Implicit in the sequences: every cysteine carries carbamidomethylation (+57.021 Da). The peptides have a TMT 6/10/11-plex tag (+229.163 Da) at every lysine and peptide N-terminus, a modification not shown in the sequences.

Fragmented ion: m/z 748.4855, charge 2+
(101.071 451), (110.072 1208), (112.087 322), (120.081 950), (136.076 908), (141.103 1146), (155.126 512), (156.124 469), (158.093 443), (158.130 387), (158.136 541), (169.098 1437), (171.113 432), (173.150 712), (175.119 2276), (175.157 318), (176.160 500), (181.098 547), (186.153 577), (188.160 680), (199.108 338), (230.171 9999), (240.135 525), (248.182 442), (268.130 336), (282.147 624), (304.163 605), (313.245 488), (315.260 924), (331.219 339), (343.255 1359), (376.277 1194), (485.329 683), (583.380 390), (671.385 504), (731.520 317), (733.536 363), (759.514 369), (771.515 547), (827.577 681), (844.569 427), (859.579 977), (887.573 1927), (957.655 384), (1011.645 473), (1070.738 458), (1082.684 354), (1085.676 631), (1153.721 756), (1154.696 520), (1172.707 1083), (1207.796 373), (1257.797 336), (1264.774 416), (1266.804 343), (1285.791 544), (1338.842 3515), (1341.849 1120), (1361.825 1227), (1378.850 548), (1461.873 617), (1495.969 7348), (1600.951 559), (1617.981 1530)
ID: LAAFMKK (90%)
Elemental formula: C62[13C]12H125N12[15N]3O14S | Monoisotopic mass: 1494.9565 Da | Intensity explained: 39% | Backbone bonds with an ion: 5 of 6 | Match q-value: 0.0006 | Protein: Phosphoserine aminotransferase (PSAT1, Q9Y617) | Taxon: Homo sapiens | Precursor neutral mass: 1494.956 Da
Ion assignments:
ion	m/z
Imm-F	120.08
whole tag	230.17
a1+	315.26
b1+	343.26
y1+	376.28
b3+	485.33
y2+	733.54
y4+	1011.65
y5+	1082.68
y6+	1153.72
parent+	1495.97

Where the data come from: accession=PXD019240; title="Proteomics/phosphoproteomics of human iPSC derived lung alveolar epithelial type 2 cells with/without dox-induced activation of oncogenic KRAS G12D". The sample derives from Homo sapiens. Experimental condition: strain: iPSC line with NKX2-1 GFP and SFTPC tdTomato reporters; material: iPSC-derived alveolar epithelial type 2 cells; genotype: doxycycline-inducible KRAS G12D in AAVS1; extract: whole proteome; tmt mix: doxycycline vs vehicle. Digestion enzyme: trypsin. The instrument used was Q Exactive HF-X. Processing: isotope clusters collapsed and converted to charge 1; other peaks left as measured.